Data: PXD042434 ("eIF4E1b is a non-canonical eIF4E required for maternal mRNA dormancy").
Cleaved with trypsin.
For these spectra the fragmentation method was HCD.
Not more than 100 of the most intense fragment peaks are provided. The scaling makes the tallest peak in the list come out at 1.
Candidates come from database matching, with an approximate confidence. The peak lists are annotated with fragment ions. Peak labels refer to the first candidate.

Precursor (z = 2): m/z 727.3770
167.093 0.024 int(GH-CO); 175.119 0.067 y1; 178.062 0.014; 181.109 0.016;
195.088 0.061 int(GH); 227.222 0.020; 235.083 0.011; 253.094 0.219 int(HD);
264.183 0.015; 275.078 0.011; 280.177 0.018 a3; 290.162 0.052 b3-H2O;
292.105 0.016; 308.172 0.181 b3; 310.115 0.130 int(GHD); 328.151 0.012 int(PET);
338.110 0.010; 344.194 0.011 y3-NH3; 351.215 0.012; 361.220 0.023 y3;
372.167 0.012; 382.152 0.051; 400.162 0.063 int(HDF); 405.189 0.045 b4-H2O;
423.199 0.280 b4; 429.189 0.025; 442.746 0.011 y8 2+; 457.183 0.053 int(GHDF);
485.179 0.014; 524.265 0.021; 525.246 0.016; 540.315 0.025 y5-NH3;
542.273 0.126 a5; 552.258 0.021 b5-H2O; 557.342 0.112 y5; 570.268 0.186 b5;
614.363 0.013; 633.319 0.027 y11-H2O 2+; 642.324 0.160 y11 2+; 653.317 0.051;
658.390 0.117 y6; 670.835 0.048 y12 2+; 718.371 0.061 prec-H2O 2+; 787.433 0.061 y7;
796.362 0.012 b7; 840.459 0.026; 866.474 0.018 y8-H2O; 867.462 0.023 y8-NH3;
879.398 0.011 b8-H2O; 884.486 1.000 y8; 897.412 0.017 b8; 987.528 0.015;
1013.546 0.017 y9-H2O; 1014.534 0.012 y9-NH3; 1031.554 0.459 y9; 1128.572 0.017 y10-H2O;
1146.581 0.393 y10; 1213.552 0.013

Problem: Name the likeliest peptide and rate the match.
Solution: LGHDFPETPVSVR
Chance of being right: 0.99

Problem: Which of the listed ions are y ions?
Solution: y1, y3, y5, y6, y7, y8, y9, y10, y11 and y12.

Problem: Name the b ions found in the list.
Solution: b3, b4, b5, b7 and b8.

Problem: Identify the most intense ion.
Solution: m/z: 884.486 | Ion: y8 | Description: the last 8 residues (PETPVSVR), charge 1+

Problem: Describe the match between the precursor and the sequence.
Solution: The error is +2.3 ppm relative to the theoretical m/z of 727.3753.